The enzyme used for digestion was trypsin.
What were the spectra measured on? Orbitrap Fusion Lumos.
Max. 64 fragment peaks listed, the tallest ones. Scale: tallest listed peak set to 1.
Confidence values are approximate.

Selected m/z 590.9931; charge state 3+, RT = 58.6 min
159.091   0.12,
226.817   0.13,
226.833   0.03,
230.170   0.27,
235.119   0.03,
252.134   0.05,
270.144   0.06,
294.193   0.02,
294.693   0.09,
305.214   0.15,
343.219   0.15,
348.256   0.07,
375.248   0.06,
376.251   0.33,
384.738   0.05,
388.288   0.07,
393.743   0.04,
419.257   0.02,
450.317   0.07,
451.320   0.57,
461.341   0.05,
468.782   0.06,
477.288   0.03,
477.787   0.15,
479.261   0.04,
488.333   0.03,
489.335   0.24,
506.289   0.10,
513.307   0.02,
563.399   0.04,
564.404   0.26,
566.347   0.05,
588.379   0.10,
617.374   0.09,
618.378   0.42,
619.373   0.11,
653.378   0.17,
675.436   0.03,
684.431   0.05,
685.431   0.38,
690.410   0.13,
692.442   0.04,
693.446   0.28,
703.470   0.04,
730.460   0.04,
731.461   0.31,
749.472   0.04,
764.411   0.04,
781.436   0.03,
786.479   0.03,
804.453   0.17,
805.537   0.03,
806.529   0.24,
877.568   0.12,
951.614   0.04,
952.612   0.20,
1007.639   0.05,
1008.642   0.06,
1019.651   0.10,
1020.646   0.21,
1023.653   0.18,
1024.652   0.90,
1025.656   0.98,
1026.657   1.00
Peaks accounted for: y_1 = 451.320; y_2 = 566.347; y_3 = 653.378; y_4 = 781.436; b_1 = 419.257; b_2 = 506.289; b_3 = 619.373; b_4 = 690.410; b_5 = 804.453; y_4-NH3 = 764.411; imm W = 159.091; cleaved tag = 305.214
Possible sequences:
1) [+304.2071]-NSLANWQSDK[+304.2071] (0.99)
Mods: a TMTpro tag on the N-terminus and a TMTpro tag on K10 | Formula: C65[13C]14H125N17[15N]4O24 | Calculated monoisotopic mass: 1769.9557 Da | Precursor error: +1.0 ppm | Share of listed intensity explained: 17% | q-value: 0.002